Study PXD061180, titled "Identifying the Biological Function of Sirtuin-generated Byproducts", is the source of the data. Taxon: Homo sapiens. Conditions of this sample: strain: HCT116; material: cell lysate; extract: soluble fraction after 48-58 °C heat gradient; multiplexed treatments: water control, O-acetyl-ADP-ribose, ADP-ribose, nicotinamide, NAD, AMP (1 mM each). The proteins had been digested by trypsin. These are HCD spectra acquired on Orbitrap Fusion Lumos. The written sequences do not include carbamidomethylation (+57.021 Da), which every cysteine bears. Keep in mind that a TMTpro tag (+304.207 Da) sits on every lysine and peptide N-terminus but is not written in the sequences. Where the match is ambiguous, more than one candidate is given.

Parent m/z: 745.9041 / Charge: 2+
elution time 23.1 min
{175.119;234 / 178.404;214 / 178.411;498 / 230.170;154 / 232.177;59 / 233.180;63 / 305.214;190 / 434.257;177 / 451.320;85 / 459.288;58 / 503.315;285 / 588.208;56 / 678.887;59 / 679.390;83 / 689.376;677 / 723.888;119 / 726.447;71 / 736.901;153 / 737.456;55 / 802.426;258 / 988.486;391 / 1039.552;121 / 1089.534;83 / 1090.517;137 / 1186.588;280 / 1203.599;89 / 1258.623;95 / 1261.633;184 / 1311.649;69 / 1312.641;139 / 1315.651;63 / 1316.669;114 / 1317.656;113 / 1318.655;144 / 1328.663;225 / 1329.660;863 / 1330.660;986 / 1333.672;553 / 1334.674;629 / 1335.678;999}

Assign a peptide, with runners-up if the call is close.
PTPSDCQLLR (99%)

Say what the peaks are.
175.119 (y(1)) | 305.214 (cleaved tag) | 503.315 (b(2)) | 588.208 (int PSDCQ) | 689.376 (y(5)) | 736.901 (prec-H2O^2) | 802.426 (b(5)) | 988.486 (y(8)) | 1089.534 (y(9)) | 1090.517 (b(7)) | 1203.599 (b(8))

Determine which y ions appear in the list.
y1, y5, y8 and y9.

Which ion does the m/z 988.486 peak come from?
The signal at m/z 988.486 is annotated y(8): the last 8 residues (PSDCQLLR), charge 1+.

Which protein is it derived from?
Arf-GAP with dual PH domain-containing protein 1 (ADAP1, O75689), residues 96 to 105.

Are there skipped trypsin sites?
No site was missed.